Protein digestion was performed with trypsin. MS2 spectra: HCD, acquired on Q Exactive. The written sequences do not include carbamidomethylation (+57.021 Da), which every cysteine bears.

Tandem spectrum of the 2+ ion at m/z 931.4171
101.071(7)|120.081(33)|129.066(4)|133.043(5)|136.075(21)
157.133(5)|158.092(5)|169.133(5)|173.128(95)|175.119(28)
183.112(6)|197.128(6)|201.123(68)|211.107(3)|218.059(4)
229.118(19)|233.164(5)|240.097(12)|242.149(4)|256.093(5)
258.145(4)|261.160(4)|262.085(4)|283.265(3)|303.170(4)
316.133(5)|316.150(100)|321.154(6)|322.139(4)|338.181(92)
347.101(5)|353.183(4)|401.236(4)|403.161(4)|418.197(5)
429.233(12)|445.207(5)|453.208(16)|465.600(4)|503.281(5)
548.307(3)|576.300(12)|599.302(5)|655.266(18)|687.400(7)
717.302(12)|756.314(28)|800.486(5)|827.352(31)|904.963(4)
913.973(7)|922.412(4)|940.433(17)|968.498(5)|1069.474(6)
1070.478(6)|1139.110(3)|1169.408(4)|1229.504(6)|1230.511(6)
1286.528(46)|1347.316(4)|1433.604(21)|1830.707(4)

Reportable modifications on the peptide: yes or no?
No.

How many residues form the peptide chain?
The peptide has 16 residues.

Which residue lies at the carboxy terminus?
Arginine [R].

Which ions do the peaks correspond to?
316.150 = b3+, 173.128 = a2+, 338.181 = y2+, 201.123 = b2+, 1286.528 = y11+, 120.081 = immonium F, 827.352 = y7+, 175.119 = y1+, 756.314 = y6+, 1433.604 = y12+, 136.075 = immonium Y, 229.118 = internal LD, 655.266 = y5+, 940.433 = y8+, 453.208 = y3+, 429.233 = b4+, 576.300 = b5+, 717.302 = y12++, 321.154 = y2-NH3+, 1230.511 = y10+ iso1, 1070.478 = y9+ iso1, 1229.504 = y10+, 183.112 = b2-H2O+, 1069.474 = y9+, 133.043 = immonium C(cam), 347.101 = internal GCE, 233.164 = internal LF-CO, 158.092 = y1-NH3+, 261.160 = internal LF, 218.059 = internal GC, 401.236 = a4+, 403.161 = internal CEL, 548.307 = a5+

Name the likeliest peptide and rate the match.
SLDLFGCELATSDDYR
Confidence: 99%

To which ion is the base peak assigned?
For m/z 316.150, the assignment is b3+: the first 3 residues (SLD), charge 1+.